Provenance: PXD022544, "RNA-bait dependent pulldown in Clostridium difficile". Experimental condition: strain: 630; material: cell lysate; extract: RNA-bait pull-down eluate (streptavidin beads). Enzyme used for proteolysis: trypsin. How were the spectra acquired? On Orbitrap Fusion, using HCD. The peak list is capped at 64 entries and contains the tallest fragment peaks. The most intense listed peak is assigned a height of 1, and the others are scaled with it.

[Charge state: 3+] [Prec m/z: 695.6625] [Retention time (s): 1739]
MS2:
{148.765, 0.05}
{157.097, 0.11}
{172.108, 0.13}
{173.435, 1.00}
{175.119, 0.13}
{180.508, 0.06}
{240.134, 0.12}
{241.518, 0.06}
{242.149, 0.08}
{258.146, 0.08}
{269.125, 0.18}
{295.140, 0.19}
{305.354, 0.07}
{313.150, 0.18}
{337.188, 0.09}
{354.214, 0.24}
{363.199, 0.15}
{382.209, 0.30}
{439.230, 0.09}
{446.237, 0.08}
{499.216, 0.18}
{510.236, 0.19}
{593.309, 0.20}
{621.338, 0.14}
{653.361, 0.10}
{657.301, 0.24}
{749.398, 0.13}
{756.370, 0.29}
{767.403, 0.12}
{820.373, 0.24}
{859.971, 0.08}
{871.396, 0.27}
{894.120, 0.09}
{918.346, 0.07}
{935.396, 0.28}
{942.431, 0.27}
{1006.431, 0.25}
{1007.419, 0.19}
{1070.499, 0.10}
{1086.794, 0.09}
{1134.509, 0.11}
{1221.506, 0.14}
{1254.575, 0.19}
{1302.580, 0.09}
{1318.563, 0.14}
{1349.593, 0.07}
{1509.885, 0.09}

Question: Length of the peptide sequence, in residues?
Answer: Number of residues: 20.

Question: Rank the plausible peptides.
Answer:
- GGPGLGSIQPSQADYFM[Oxidation]STR (prob. 99%)

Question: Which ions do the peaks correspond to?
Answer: 175.119 = y1 | 363.199 = y3 | 510.236 = y4 | 657.301 = y5 | 820.373 = y6 | 935.396 = y7 | 1006.431 = y8 | 1221.506 = y10 | 1318.563 = y11 | 269.125 = b4 | 382.209 = b5 | 439.230 = b6 | 767.403 = b9 | 446.237 = y4-CH4SO | 593.309 = y5-CH4SO | 756.370 = y6-CH4SO | 871.396 = y7-CH4SO | 942.431 = y8-CH4SO | 1070.499 = y9-CH4SO | 1254.575 = y11-CH4SO | 621.338 = b8-H2O | 749.398 = b9-H2O | 354.214 = a5 | 240.134 = int LGS-H2O | 258.146 = int LGS | 295.140 = int QPS-H2O | 313.150 = int QPS | 499.216 = int PSQAD

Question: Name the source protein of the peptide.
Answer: Ferredoxin/flavodoxin oxidoreductase,alpha subunit (CD630_01160, Q18CK8), residues 107 to 126.

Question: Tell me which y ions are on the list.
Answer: y1, y3, y4, y5, y6, y7, y8, y10 and y11.

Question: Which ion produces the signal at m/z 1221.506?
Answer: The ion at m/z 1221.506 is y10, corresponding to the last 10 residues (SQADYFMSTR), charge 1+.